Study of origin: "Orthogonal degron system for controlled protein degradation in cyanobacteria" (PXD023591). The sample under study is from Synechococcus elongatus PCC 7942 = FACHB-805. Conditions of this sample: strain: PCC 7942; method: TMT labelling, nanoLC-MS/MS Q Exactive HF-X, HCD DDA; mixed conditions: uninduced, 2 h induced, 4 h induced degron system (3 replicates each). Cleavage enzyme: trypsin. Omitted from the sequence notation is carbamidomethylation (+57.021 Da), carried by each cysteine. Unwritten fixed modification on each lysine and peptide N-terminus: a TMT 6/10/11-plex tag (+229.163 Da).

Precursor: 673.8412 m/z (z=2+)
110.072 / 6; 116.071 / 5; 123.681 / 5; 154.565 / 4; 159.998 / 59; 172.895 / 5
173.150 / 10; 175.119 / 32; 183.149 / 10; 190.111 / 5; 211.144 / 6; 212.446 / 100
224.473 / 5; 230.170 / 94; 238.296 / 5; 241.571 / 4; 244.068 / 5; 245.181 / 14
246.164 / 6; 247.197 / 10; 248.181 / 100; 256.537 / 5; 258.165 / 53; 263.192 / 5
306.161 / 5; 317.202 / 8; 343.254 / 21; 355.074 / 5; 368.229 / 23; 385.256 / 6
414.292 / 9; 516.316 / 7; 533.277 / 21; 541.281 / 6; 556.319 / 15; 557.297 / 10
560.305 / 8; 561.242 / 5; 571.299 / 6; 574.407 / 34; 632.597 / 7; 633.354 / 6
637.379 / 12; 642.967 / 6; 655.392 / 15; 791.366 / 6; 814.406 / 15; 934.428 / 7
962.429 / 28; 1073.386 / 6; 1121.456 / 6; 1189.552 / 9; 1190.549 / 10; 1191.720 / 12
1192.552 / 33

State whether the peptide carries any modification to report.
Modifications to report: none.

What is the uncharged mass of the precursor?
From (m/z − 1.00728) × 2 we get 1345.668 Da.

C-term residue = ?
Arginine, R.

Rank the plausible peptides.
STDEEGNPIR (99%)

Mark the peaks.
175.119: y(1)+
230.170: cleaved tag
317.202: b(1)+
368.229: y(3)-NH3+
385.256: y(3)+
533.277: b(3)+
556.319: y(5)+
791.366: b(5)+
814.406: y(7)+
934.428: a(7)+
962.429: b(7)+